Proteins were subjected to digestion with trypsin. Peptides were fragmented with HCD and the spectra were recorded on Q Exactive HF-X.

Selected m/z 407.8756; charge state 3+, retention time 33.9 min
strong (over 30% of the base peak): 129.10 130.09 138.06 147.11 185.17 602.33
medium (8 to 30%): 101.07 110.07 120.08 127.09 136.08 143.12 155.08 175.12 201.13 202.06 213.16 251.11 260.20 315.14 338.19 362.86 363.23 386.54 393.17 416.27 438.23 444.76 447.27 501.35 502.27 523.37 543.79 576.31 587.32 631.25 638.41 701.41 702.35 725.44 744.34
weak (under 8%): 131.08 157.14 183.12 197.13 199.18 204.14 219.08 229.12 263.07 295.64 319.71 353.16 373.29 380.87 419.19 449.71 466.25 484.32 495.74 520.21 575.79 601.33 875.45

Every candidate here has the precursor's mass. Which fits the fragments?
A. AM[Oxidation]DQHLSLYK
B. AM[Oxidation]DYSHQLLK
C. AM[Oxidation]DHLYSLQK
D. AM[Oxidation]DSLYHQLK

B

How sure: 99%
Interpreted peaks: y1 = 147.11, y2 = 260.20, y3 = 373.29, y4 = 501.35, y5 = 638.41, y5++ = 319.71, y6 = 725.44, y7++ = 444.76, y8++ = 502.27, y9++ = 575.79, b2 = 219.08, y1-H2O = 129.10, y1-NH3 = 130.09, y4-NH3 = 484.32, y9-CH4SO++ = 543.79, b2-CH4SO = 155.08, b5-CH4SO = 520.21, precursor-CH4SO+++ = 386.54, internal SHQ = 353.16, internal SHQL = 466.25, Q immonium = 101.07, H immonium = 110.07, Y immonium = 136.08